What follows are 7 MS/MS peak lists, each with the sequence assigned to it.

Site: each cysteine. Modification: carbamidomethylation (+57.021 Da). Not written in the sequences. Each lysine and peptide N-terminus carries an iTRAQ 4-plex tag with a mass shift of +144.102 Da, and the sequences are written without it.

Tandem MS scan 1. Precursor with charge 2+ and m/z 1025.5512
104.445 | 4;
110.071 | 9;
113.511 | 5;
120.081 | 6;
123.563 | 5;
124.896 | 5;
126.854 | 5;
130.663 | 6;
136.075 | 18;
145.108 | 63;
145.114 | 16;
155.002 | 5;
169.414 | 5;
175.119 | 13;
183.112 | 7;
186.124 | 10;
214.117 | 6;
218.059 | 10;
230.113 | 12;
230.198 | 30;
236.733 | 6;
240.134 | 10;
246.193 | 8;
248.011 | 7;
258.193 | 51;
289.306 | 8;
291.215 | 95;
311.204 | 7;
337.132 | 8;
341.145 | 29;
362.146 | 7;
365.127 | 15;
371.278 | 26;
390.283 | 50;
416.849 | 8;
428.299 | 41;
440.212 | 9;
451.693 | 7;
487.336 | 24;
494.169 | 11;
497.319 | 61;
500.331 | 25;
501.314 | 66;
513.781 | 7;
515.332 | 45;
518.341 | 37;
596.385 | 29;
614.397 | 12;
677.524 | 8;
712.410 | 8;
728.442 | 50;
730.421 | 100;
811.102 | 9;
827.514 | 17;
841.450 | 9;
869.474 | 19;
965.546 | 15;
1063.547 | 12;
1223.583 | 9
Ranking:
#1 ILGSVNVCGFEPDQVK	99%
Peak identities:
- immonium F, 120.081
- intact tag, 145.108
- int VN-CO, 186.124
- int VN, 214.117
- int CG, 218.059
- a1, 230.198
- b1, 258.193
- y1, 291.215
- int PDQ, 341.145
- int CGF, 365.127
- b2, 371.278
- y2, 390.283
- b3, 428.299
- int PDQV, 440.212
- a4, 487.336
- int CGFE, 494.169
- b4-H2O, 497.319
- y3-H2O, 500.331
- y3-NH3, 501.314
- b4, 515.332
- y3, 518.341
- b5-H2O, 596.385
- b5, 614.397
- y5-H2O, 712.410
- b6, 728.442
- y5, 730.421
- b7, 827.514
- y6-H2O, 841.450
- y8, 1063.547
- y9, 1223.583

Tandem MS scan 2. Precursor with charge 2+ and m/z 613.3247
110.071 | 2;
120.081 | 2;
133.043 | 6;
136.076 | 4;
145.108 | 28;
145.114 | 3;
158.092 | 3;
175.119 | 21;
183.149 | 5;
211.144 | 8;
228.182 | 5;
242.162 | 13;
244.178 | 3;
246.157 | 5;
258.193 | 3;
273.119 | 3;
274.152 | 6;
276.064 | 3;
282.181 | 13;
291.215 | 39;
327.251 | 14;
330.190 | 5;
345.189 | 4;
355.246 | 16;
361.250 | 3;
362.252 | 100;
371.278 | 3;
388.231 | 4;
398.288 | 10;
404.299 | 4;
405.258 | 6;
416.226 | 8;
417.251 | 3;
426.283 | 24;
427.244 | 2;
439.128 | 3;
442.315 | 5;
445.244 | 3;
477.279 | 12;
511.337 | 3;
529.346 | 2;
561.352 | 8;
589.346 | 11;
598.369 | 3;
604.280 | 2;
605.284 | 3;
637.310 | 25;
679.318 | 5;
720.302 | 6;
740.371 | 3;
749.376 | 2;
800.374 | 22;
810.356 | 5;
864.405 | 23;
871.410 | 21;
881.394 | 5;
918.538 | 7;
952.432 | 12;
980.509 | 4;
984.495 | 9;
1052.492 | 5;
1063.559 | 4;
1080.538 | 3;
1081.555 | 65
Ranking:
#1 PLAYCDAK	99%
Peak identities:
- immonium C(cam), 133.043
- immonium Y, 136.076
- intact tag, 145.108
- b1, 242.162
- int CD, 276.064
- y1, 291.215
- a2, 327.251
- b2, 355.246
- y2, 362.252
- a3, 398.288
- b3, 426.283
- int YCD, 439.128
- y3, 477.279
- a4, 561.352
- b4, 589.346
- y4, 637.310
- b5, 749.376
- y5, 800.374
- b6, 864.405
- y6, 871.410
- y7, 984.495

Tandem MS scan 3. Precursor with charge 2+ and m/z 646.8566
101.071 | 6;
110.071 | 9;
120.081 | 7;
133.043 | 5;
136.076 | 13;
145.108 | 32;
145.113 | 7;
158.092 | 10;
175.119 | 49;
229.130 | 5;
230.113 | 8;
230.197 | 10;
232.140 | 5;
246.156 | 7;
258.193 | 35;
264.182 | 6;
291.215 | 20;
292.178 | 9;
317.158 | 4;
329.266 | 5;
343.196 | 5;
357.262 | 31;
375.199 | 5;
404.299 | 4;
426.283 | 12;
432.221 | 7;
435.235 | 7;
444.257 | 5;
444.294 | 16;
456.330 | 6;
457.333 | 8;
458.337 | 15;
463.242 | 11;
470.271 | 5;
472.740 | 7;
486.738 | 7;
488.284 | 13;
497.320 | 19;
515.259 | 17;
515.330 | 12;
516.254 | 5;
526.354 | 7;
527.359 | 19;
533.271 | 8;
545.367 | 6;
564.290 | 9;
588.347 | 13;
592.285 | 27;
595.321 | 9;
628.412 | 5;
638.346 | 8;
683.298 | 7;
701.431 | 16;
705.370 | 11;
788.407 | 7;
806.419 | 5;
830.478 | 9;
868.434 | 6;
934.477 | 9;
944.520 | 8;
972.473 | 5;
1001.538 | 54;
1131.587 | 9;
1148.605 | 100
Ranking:
#1 FGNEITQLAR	99%
Peak identities:
- immonium Q, 101.071
- immonium F, 120.081
- intact tag, 145.108
- y1-NH3, 158.092
- y1, 175.119
- y2-NH3, 229.130
- y2, 246.156
- a1, 264.182
- b1, 292.178
- int ITQ, 343.196
- b3, 463.242
- y4-NH3, 470.271
- a4, 564.290
- y5, 588.347
- b4, 592.285
- p-NH3++, 638.346
- y6, 701.431
- b5, 705.370
- b6-H2O, 788.407
- b6, 806.419
- y7, 830.478
- b7, 934.477
- y8, 944.520
- y9, 1001.538

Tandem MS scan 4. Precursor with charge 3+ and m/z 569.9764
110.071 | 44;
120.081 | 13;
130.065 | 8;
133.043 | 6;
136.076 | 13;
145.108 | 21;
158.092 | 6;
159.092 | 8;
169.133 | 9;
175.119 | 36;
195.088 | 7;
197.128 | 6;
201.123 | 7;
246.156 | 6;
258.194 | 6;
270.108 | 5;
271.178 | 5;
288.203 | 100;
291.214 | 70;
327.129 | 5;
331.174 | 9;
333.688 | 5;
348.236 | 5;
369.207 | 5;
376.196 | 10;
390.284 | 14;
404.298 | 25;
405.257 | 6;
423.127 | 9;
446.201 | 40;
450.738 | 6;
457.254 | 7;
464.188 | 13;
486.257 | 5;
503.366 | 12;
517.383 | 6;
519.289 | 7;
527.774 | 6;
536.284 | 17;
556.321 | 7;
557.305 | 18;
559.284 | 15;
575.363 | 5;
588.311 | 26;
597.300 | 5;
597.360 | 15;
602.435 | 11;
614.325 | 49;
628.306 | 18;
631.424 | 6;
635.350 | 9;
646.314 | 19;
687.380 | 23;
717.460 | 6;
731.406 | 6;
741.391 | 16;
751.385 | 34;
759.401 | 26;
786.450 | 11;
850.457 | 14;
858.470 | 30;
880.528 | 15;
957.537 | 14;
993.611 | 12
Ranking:
#1 GEN[Deamidated]LSLVVHGPGDIR	99%
Peak identities:
- immonium H, 110.071
- intact tag, 145.108
- y1-NH3, 158.092
- y1, 175.119
- int HG, 195.088
- int LS, 201.123
- int PGD, 270.108
- y2-NH3, 271.178
- y2, 288.203
- int GPGD, 327.129
- b2, 331.174
- y7++, 376.196
- b3, 446.201
- y5, 557.305
- b4, 559.284
- y6-NH3, 597.300
- y6, 614.325
- b5-H2O, 628.306
- b5, 646.314
- a6, 731.406
- b6-H2O, 741.391
- y7, 751.385
- b6, 759.401
- y8, 850.457
- b7, 858.470
- b8, 957.537

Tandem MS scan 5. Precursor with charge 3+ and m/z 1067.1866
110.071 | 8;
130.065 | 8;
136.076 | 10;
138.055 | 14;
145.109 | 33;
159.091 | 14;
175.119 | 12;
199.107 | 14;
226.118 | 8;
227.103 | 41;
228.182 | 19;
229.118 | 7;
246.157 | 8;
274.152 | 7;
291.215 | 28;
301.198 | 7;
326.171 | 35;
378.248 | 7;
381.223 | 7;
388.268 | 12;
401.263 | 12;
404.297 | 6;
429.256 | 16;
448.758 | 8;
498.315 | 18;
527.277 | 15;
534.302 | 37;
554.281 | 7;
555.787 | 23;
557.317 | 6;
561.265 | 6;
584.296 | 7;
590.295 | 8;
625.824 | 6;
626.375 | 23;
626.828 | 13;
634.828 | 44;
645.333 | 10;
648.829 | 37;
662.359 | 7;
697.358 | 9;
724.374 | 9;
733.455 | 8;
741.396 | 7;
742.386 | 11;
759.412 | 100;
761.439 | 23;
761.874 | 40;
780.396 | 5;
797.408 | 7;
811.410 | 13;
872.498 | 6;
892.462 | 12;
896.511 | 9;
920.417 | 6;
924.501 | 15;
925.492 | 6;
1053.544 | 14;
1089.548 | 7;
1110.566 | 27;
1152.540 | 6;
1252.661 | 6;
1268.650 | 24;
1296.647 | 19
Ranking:
#1 ETNKYEGWPEVVEMEGCIPQKQD isolated at M+1	99%
Peak identities:
- immonium Y, 136.076
- intact tag, 145.109
- immonium W, 159.091
- int PE-CO, 199.107
- int PQ, 226.118
- int PE, 227.103
- int EV, 229.118
- a1, 246.157
- b1, 274.152
- int PEV, 326.171
- b4++, 381.223
- int QK, 401.263
- int PQK, 498.315
- b6++, 527.277
- y3, 534.302
- int PEVVE, 554.281
- b7++, 555.787
- int PQKQ, 626.375
- y4-NH3, 645.333
- b8++, 648.829
- y4, 662.359
- b9++, 697.358
- y5-H2O, 741.396
- y5-NH3, 742.386
- y5, 759.412
- b4, 761.439
- b10++, 761.874
- b11++, 811.410
- y6, 872.498
- a5, 896.511
- b5, 924.501
- b6, 1053.544
- y8, 1089.548
- b7, 1110.566
- a8, 1268.650
- b8, 1296.647

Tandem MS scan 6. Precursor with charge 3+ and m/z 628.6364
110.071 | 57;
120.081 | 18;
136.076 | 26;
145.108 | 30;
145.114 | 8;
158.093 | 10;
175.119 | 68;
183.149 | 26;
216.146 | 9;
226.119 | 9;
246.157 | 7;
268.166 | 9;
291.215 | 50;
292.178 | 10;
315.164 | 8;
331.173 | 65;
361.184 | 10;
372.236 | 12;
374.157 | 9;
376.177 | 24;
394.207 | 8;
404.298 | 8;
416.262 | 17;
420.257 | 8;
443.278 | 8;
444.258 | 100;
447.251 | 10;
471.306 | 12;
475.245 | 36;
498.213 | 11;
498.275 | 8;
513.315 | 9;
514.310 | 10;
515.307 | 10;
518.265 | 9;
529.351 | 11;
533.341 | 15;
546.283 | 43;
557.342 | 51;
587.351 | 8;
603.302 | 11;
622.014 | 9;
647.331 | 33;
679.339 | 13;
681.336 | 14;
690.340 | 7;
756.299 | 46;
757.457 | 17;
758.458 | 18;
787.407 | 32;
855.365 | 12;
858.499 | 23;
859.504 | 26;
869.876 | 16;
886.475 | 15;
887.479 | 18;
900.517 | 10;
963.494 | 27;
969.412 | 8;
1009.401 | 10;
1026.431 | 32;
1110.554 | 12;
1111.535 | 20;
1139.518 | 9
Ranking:
#1 ACVATPLGNVEECYR isolated at M+1	99%
Peak identities:
- immonium Y, 136.076
- intact tag, 145.108
- y1-NH3, 158.093
- y1, 175.119
- b1, 216.146
- int PLG, 268.166
- b2, 376.177
- a3, 447.251
- b3, 475.245
- y3, 498.213
- b4, 546.283
- b5, 647.331
- y5, 756.299
- y6, 855.365
- y7, 969.412
- y8-NH3, 1009.401
- y8, 1026.431
- y9, 1139.518

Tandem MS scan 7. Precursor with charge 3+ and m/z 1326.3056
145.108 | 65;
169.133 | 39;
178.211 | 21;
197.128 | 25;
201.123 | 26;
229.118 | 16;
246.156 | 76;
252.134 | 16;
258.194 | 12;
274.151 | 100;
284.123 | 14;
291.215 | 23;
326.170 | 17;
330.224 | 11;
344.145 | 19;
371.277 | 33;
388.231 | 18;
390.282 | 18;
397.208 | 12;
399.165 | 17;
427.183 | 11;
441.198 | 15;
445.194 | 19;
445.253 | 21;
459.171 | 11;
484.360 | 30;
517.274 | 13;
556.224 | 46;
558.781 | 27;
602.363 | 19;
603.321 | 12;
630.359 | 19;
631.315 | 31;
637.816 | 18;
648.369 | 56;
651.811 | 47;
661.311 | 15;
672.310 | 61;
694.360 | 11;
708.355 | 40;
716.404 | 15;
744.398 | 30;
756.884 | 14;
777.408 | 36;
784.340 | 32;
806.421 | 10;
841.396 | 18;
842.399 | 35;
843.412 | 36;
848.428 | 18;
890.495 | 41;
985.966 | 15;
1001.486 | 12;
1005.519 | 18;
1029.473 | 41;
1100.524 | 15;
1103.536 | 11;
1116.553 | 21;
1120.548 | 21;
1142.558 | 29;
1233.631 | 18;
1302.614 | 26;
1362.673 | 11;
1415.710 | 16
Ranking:
#1 EPWDGKDGELPVEDDIDLSDVELDDLEKDEL isolated at M+2	99%
Peak identities:
- intact tag, 145.108
- int PV-CO, 169.133
- int PV, 197.128
- int LS, 201.123
- int VE, 229.118
- a1, 246.156
- b1, 274.151
- int PVE, 326.170
- int GK, 330.224
- int VED, 344.145
- int KD, 388.231
- int GELP, 397.208
- int PWD, 399.165
- int PVED, 441.198
- int DGK, 445.253
- int VEDD, 459.171
- int EKD, 517.274
- int PVEDD, 556.224
- b7++, 558.781
- y4-H2O, 630.359
- y4, 648.369
- b9++, 651.811
- b4, 672.310
- b10++, 708.355
- b11++, 756.884
- y5, 777.408
- b12++, 806.421
- int PWDGKD, 843.412
- y6, 890.495
- b15++, 985.966
- y7, 1005.519
- b7, 1116.553
- y8, 1120.548
- y9, 1233.631
- b9, 1302.614
- y10, 1362.673
- b10, 1415.710

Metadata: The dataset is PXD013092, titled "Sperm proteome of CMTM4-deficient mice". The material is from Mus musculus. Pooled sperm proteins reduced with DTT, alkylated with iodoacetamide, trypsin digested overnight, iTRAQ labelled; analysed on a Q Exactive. Experimental condition: material: sperm; itraq mix: Cmtm4 knockout and wild type. The protein sample was treated with trypsin for digestion. What were the spectra measured on? Q Exactive.